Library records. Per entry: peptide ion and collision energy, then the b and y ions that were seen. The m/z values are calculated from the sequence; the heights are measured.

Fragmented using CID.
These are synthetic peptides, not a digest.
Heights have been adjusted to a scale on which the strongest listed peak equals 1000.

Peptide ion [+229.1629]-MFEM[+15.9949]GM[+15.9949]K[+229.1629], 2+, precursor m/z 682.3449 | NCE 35
361.211; 480 "b1"
376.276; 340 "y1"
502.243; 40 "y6++"
508.279; 370 "b2"
523.311; 50 "y2"
580.333; 240 "y3"
637.322; 1000 "b3"
727.368; 360 "y4"
784.357; 240 "b4"
841.379; 70 "b5"
856.411; 200 "y5"
988.414; 140 "b6"
1003.479; 420 "y6"

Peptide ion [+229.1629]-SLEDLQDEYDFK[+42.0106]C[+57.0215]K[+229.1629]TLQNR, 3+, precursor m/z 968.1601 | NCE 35
289.162; 30 "y2"
317.202; 70 "b1"
417.220; 40 "y3"
430.286; 90 "b2"
494.809; 40 "y6++"
530.305; 70 "y4"
559.329; 200 "b3"
574.824; 30 "y7++"
631.352; 110 "y5"
659.877; 30 "y8++"
674.356; 920 "b4"
733.411; 1000 "y9++"
787.440; 180 "b5"
790.924; 70 "y10++"
872.456; 150 "y11++"
877.920; 10 "b12++"
915.498; 200 "b6"
936.977; 310 "y12++"
988.610; 70 "y6"
994.491; 170 "y13++"
1030.525; 760 "b7"
1058.520; 70 "y14++"
1136.564; 60 "b14++"
1148.641; 170 "y7"
1159.568; 230 "b8"
1172.576; 70 "y16++"
1187.088; 100 "b15++"
1237.097; 60 "y17++"
1243.630; 50 "b16++"
1293.639; 200 "y18++"
1307.659; 140 "b17++"
1318.746; 80 "y8"
1322.631; 70 "b9"
1364.681; 220 "b18++"
1437.658; 520 "b10"
1465.815; 90 "y9"
1580.842; 50 "y10"
1584.727; 50 "b11"
1743.905; 20 "y11"
1754.832; 30 "b12"
1872.948; 20 "y12"

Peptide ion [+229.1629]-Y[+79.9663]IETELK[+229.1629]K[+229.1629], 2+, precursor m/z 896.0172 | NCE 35
376.276; 20 "y1"
473.200; 10 "b1"
586.284; 10 "b2"
659.921; 10 "y7++"
708.383; 10 "b7++"
715.327; 30 "b3"
733.534; 30 "y2"
816.374; 40 "b4"
846.618; 1000 "y3"
945.417; 30 "b5"
975.660; 10 "y4"
1058.501; 20 "b6"
1076.708; 30 "y5"
1205.751; 10 "y6"
1318.835; 10 "y7"
1415.759; 30 "b7"

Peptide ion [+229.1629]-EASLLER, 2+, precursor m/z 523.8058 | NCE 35
175.119; 353 "y1"
304.162; 29 "y2"
359.213; 132 "b1"
417.246; 15 "y3"
430.250; 74 "b2"
517.282; 103 "b3"
530.330; 29 "y4"
617.362; 59 "y5"
630.366; 441 "b4"
688.399; 235 "y6"
743.450; 471 "b5"
872.493; 1000 "b6"

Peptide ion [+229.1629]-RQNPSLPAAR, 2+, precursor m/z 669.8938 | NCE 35
246.156; 61 "y2"
317.193; 41 "y3"
356.211; 20 "y7++"
386.271; 428 "b1"
406.732; 143 "b5++"
414.246; 408 "y4"
463.274; 204 "b6++"
477.262; 41 "y9++"
511.801; 204 "b7++"
514.330; 306 "b2"
527.330; 143 "y5"
547.319; 449 "b8++"
582.838; 735 "b9++"
614.362; 102 "y6"
628.373; 714 "b3"
711.415; 653 "y7"
725.426; 41 "b4"
812.458; 143 "b5"
825.458; 326 "y8"
925.542; 673 "b6"
953.516; 837 "y9"
1022.594; 20 "b7"
1093.632; 143 "b8"
1164.669; 1000 "b9"

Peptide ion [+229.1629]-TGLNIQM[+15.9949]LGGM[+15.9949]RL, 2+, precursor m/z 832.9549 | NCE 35
501.323; 500 "b3"
615.366; 1000 "b4"
728.450; 1000 "b5"
767.408; 1000 "b12++"
856.509; 500 "b6"
1116.628; 500 "b8"

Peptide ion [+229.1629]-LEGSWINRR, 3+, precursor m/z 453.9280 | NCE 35
166.114; 21 "y2++"
175.119; 347 "y1"
223.135; 42 "y3++"
279.677; 126 "y4++"
331.220; 53 "y2"
343.254; 200 "b1"
372.717; 95 "y5++"
416.233; 74 "y6++"
445.263; 916 "y3"
472.297; 811 "b2"
509.265; 211 "y8++"
529.318; 316 "b3"
558.347; 126 "y4"
593.333; 600 "b8++"
616.350; 1000 "b4"
802.430; 537 "b5"
915.514; 53 "b6"
1029.557; 42 "b7"

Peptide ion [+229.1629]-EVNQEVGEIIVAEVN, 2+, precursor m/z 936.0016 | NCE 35
361.172; 71 "y3"
432.209; 214 "y4"
531.277; 357 "y5"
644.361; 286 "y6"
700.383; 143 "b4"
757.445; 286 "y7"
829.425; 500 "b5"
886.488; 143 "y8"
928.494; 71 "b6"
985.515; 71 "b7"
1042.578; 143 "y10"
1114.558; 500 "b8"
1227.642; 857 "b9"
1340.726; 1000 "b10"
1439.794; 643 "b11"
1510.831; 286 "b12"